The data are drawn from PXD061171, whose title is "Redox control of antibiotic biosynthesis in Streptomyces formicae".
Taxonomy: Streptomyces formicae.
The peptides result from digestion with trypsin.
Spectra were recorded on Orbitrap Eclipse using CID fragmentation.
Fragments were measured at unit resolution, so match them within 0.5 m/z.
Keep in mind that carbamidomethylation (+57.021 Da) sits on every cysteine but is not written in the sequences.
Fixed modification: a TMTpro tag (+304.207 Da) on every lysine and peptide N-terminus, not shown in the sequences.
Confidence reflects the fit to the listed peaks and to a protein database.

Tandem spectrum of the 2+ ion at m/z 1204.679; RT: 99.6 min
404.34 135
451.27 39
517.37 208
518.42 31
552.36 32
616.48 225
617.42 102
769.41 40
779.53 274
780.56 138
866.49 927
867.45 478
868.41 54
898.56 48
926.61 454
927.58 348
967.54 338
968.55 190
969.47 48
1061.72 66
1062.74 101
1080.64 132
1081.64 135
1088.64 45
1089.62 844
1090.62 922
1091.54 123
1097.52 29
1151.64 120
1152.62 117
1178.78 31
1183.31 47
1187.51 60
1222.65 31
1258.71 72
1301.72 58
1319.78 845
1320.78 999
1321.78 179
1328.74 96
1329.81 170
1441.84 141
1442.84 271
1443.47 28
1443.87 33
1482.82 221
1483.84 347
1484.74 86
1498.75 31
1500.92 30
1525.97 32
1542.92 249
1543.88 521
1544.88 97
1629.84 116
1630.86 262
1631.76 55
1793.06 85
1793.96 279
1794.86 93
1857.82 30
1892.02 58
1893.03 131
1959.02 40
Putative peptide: VIVYFYPAALTPGCTK
Reliability: 99%
Modifications: only the fixed ones; Elemental formula: C102[13C]14H180N20[15N]4O28S; Theoretical neutral mass: 2407.3471 Da; Observed mass: 2407.343 Da; Stretches of unproven order: G13-C14
Explained peaks: 404.34 = b1 | 451.27 = y1 | 517.37 = b2 | 518.42 = b2+i | 552.36 = y2 | 616.48 = b3 | 617.42 = b3+i | 769.41 = y4 | 779.53 = b4 | 780.56 = b4+i | 866.49 = y5 | 867.45 = y5+i | 898.56 = a5 | 926.61 = b5 | 967.54 = y6 | 968.55 = y6+i | 1061.72 = a6 | 1080.64 = y7 | 1089.62 = b6 | 1151.64 = y8 | 1222.65 = y9 | 1301.72 = y10-H2O | 1319.78 = y10 | 1328.74 = b9 | 1441.84 = b10 | 1482.82 = y11 | 1525.97 = b11-NH3 | 1542.92 = b11 | 1629.84 = y12 | 1793.06 = y13 | 1892.02 = y14